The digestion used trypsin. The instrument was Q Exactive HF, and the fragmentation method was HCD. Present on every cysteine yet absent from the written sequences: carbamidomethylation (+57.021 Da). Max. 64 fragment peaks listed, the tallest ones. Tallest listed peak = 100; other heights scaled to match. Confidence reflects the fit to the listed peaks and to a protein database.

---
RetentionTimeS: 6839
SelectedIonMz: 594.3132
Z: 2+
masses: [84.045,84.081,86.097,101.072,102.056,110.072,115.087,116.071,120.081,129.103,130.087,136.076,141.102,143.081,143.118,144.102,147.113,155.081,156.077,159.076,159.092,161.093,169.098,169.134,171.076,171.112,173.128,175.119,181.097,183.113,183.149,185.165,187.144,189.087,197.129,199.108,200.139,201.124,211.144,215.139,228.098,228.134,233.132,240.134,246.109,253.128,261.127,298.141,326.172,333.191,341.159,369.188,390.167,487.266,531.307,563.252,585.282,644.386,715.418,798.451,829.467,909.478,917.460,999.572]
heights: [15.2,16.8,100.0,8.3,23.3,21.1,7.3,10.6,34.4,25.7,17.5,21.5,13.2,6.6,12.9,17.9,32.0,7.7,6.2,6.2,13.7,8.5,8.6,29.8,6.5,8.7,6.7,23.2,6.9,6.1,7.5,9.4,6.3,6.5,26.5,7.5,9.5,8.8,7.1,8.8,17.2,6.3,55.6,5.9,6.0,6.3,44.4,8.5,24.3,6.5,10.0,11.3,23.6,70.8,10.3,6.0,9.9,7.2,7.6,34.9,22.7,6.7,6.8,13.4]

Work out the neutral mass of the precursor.
M = (m/z − 1.00728) × 2 = 1186.612 Da.

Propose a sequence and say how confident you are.
1) M(ox)LEPTLPGWK (prob. 0.99)

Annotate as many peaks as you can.
147.113 [y1], 333.191 [y2], 487.266 [y4], 798.451 [y7], 261.127 [b2], 390.167 [b3], 129.103 [y1-H2O], 130.087 [y1-NH3], 909.478 [y8-H2O], 197.129 [b2-CH4SO], 326.172 [b3-CH4SO], 233.132 [a2], 341.159 [int. PGW], 84.045 [imm(E-H2O)], 84.081 [imm(K-NH3)], 86.097 [imm(L/I)], 102.056 [imm(E)], 159.092 [imm(W)]

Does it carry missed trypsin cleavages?
No site was missed.

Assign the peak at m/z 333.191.
m/z 333.191 = y2; the last 2 residues (WK), charge 1+.

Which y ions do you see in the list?
y1, y2, y4 and y7.